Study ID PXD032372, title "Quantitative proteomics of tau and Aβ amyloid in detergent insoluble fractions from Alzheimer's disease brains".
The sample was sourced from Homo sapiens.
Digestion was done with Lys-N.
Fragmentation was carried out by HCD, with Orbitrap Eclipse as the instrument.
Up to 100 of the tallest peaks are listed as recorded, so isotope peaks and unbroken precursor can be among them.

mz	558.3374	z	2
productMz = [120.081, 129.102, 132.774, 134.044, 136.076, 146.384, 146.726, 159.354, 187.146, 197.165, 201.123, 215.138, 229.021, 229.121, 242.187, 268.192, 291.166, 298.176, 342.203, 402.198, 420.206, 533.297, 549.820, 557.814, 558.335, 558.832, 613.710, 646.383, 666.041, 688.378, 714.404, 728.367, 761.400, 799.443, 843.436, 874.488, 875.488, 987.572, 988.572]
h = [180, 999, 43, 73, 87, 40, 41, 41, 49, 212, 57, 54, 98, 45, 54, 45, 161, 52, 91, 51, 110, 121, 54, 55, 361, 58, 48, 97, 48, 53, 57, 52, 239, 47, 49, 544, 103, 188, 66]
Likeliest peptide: KILDLIESGK
Assignment confidence: 99%
Mods: none
Molecular formula: C50H90N12O16
Monoisotopic mass: 1114.6598 Da
Cleavages seen: 7 of 9
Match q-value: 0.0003
Taxon: Homo sapiens
Observed mass: 1114.660 Da
Order taken from the database: S8-K10
Assigned peaks:
129.102: y_1-H2O+
874.488: y_8+
558.335: prec++
761.400: y_7+
987.572: y_9+
291.166: y_3+
533.297: y_5+
420.206: y_4+
875.488: y_8+ isotope
646.383: y_6+
342.203: internal ILD
988.572: y_9+ isotope
558.832: prec++ isotope
549.820: prec-NH3++
242.187: b_2+
402.198: y_4-H2O+